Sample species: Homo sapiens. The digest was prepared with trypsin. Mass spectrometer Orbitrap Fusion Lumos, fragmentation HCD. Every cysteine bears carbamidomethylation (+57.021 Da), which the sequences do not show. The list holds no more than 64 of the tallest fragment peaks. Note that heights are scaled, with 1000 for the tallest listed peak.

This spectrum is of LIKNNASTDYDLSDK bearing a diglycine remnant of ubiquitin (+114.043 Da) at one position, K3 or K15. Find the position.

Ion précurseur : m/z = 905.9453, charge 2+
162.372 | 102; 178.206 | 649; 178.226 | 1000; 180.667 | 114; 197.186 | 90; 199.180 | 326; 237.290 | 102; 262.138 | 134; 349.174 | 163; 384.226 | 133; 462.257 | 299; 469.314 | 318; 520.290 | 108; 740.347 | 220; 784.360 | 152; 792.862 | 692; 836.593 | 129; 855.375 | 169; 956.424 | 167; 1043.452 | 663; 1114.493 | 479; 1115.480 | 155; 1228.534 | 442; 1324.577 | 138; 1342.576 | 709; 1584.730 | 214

The modification is on K3: LIK[GG]NNASTDYDLSDK. Modification at K3 explains y4 at 462.257, y9 at 1043.452 and y10 at 1114.493; modification at K15 does not.

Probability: 99%
Peak annotations: 1342.576: y12, 792.862: y13++, 1043.452: y9, 1114.493: y10, 1228.534: y11, 199.180: a2, 469.314: b3, 462.257: y4, 740.347: y6, 1584.730: y13, 855.375: y7, 956.424: y8, 349.174: y3, 1324.577: y12-H2O, 262.138: y2